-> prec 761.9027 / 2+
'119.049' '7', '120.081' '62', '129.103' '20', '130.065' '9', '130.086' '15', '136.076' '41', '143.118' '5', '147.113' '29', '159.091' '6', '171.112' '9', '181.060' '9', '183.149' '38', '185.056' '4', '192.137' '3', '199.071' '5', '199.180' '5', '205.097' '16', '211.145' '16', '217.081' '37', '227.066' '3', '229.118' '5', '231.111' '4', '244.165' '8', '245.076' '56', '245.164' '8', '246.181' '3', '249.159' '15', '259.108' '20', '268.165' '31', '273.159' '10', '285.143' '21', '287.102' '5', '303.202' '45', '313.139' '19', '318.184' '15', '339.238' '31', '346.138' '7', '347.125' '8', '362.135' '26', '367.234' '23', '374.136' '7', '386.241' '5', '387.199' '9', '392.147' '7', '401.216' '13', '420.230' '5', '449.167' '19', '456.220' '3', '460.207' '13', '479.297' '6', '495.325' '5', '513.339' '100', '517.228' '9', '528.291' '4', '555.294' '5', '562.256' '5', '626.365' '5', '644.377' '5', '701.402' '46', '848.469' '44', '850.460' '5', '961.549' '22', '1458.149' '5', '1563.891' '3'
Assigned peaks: y1 +K at 147.11, y2 +V at 246.18, y3 +G at 303.20, y5 +PI at 513.34, y6 +M at 644.38, y7 +G at 701.40, y8 +F at 848.47, y9 +L at 961.55, b2 +DE at 245.08, b3 +F at 392.15, b4 +G at 449.17, b5 +L at 562.26, y1-H2O at 129.10, y1-NH3 at 130.09, b2-H2O at 227.07, b3-H2O at 374.14, a2 at 217.08, int. GL-CO at 143.12, int. GL at 171.11, int. PI-CO at 183.15, int. FG at 205.10, int. PI at 211.15, int. PIG at 268.17, int. FGL at 318.18, int. PIGV at 367.23, Imm-F at 120.08
Proposed sequence: DEFGLLFGMPIGVK (0.99)
PTMs: none
Calculated monoisotopic mass: 1521.7901 Da
Share of listed intensity explained: 65%
Cleavages seen: 11 of 13
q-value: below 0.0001
Species: Priestia megaterium
Observed mass: 1521.791 Da
Order not shown by the fragments: D1-E2, P10-I11

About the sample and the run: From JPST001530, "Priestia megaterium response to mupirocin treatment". The sample originates from Priestia megaterium NBRC 15308 = ATCC 14581. Conditions of this sample: strain: NBRC 15308 (ATCC 14581). Proteins were subjected to digestion with trypsin. Instrument = Q Exactive.